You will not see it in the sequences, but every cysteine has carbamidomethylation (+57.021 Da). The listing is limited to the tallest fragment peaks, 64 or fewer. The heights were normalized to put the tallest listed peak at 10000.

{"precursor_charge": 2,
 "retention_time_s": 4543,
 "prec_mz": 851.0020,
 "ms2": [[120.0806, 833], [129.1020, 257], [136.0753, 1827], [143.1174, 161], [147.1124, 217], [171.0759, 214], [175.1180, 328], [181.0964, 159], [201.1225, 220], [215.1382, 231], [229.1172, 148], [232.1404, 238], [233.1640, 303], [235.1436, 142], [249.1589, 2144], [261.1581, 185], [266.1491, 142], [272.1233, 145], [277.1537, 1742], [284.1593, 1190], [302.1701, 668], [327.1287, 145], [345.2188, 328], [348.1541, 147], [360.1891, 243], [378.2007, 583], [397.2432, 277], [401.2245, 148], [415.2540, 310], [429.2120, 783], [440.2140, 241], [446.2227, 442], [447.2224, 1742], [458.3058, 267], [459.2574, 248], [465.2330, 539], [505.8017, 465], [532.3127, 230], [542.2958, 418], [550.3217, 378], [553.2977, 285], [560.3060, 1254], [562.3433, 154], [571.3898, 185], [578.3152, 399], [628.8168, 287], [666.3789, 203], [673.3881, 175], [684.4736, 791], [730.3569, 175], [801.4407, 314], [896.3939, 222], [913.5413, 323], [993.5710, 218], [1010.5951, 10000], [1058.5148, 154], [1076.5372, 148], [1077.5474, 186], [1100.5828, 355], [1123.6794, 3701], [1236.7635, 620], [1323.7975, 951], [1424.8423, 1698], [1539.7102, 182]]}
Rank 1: YITSIIPNDIIILGR
Match probability: 0.99
Other possibilities: none
Mods: none; Calculated mass: 1699.9873 Da; Mass error: +1.3 ppm; Intensity explained: 82%; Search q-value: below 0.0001; Protein: Single-stranded DNA-binding protein, mitochondrial-like (LOC116289394, A0A6P8HAI7); Position in protein: 122-136
Peaks accounted for:
y1	175.12
y2	232.14
y4	458.31
y5	571.39
y6	684.47
y8	913.54
y9	1010.60
y9^2+	505.80
y10	1123.68
y10^2+	562.34
y11	1236.76
y12	1323.80
y13	1424.84
b2	277.15
b3	378.20
b4	465.23
b5	578.32
y9-NH3	993.57
b3-H2O	360.19
b4-H2O	447.22
b5-H2O	560.31
b6-H2O	673.39
a2	249.16
a5	550.32
SI internal	201.12
IT internal	215.14
DI internal	229.12
ITS-H2O internal	284.16
ITS internal	302.17
PND internal	327.13
ITSI internal	415.25
IPND internal	440.21
PNDII internal	553.30
PNDIII internal	666.38
imm. Y	136.08

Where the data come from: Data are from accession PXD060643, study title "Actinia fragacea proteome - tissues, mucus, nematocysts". The biological source of the sample is Actinia fragacea. The sample: material: nematocysts; extract: SDT buffer protein extract, trypsin digest. Protein digestion was performed with trypsin. The mass spectrometer used for acquisition was Q Exactive HF.